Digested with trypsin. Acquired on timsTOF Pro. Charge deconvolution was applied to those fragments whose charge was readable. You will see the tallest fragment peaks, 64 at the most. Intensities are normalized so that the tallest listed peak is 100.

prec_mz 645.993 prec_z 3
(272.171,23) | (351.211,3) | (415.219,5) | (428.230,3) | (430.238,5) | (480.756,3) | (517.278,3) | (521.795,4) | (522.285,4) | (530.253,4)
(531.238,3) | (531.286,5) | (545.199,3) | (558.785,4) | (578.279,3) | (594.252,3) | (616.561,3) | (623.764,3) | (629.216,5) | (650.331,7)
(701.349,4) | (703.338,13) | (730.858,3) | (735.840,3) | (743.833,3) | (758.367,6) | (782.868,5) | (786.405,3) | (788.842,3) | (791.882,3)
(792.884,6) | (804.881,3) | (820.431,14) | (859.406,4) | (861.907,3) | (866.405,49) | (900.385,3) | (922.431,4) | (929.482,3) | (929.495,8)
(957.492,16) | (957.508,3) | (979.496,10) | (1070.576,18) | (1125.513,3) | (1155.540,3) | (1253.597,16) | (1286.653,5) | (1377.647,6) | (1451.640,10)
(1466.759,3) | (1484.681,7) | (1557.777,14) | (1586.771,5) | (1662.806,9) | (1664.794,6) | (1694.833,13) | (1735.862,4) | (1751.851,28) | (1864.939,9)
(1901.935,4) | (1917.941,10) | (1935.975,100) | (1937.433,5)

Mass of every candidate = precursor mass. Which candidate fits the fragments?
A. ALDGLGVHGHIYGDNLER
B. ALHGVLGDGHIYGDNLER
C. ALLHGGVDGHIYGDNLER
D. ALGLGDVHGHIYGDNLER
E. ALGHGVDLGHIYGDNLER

Answer: E, ALGHGVDLGHIYGDNLER. Number of matched b and y ions: 10 for A, 11 for B, 10 for C, 11 for D and 15 for E.

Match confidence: confident, 99%
Assignments:
m/z 1935.975: p
m/z 866.405: y7
m/z 1751.851: y16
m/z 1070.576: b11
m/z 957.492: b10
m/z 820.431: b9
m/z 1557.777: y14
m/z 703.338: y6
m/z 1694.833: y15
m/z 979.496: y8
m/z 1864.939: y17
m/z 929.495: a10
m/z 650.331: b7
m/z 1286.653: y11
m/z 531.286: y4
m/z 701.349: y12++
m/z 558.785: y9++
m/z 1155.540: y10-H2O
m/z 578.279: y10-H2O++